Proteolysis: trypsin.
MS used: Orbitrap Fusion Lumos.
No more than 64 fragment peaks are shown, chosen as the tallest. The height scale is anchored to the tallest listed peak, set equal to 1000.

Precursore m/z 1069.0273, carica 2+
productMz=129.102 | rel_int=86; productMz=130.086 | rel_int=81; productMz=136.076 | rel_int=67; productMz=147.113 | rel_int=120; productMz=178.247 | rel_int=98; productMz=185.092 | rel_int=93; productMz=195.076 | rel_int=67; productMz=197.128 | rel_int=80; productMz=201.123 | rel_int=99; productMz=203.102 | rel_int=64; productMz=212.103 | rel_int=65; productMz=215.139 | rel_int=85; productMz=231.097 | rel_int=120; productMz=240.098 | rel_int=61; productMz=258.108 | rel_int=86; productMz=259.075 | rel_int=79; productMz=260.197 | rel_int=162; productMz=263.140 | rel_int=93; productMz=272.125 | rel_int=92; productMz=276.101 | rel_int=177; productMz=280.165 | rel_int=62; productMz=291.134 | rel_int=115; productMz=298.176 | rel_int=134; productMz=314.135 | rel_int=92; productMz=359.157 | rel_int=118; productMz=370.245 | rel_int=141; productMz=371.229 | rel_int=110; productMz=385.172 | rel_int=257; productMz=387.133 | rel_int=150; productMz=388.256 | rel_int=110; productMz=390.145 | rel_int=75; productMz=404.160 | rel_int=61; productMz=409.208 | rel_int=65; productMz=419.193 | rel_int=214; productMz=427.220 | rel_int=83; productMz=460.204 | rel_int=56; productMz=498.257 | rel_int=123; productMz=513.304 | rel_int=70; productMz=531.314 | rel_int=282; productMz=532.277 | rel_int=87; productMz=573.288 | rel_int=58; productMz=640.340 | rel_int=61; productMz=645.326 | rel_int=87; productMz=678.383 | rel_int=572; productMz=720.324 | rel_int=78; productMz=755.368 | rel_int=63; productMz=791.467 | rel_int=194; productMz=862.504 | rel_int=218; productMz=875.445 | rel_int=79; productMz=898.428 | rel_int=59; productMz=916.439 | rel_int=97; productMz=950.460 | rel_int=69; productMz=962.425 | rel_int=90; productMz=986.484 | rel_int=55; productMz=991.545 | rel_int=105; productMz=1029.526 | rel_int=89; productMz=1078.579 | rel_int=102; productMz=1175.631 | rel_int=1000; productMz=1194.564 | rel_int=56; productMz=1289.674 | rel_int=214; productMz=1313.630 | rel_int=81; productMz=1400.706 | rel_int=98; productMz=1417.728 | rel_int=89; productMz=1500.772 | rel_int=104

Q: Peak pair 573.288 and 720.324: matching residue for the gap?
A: The observed gap, 147.036, agrees with the residue mass of methionine (M) with oxidation, 147.035.

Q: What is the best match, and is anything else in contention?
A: LTTEQM[Oxidation]QNPSEAIFE[Methyl]QIK
P(correct): 90%
Also possible: -

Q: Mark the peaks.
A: 147.113 is y1 | 260.197 is y2 | 388.256 is y3 | 531.314 is y4 | 678.383 is y5 | 791.467 is y6 | 862.504 is y7 | 991.545 is y8 | 1078.579 is y9 | 1175.631 is y10 | 1289.674 is y11 | 1417.728 is y12 | 215.139 is b2 | 573.288 is b5 | 720.324 is b6 | 962.425 is b8 | 129.102 is y1-H2O | 130.086 is y1-NH3 | 370.245 is y3-H2O | 371.229 is y3-NH3 | 513.304 is y4-H2O | 1400.706 is y12-NH3 | 1500.772 is y13-CH4SO | 197.128 is b2-H2O | 298.176 is b3-H2O | 427.220 is b4-H2O | 898.428 is b8-CH4SO | 185.092 is int. PS | 203.102 is int. TT | 212.103 is int. NP | 231.097 is int. TE | 240.098 is int. EQ-H2O | 258.108 is int. EQ | 263.140 is int. FE[Methyl]-CO | 272.125 is int. E[Methyl]Q | 276.101 is int. QM[Oxidation] | 291.134 is int. FE[Methyl] | 314.135 is int. PSE | 359.157 is int. TEQ | 385.172 is int. PSEA | 390.145 is int. M[Oxidation]QN | 404.160 is int. QM[Oxidation]Q | 419.193 is int. FE[Methyl]Q | 460.204 is int. TTEQ | 498.257 is int. PSEAI | 532.277 is int. IFE[Methyl]Q | 645.326 is int. PSEAIF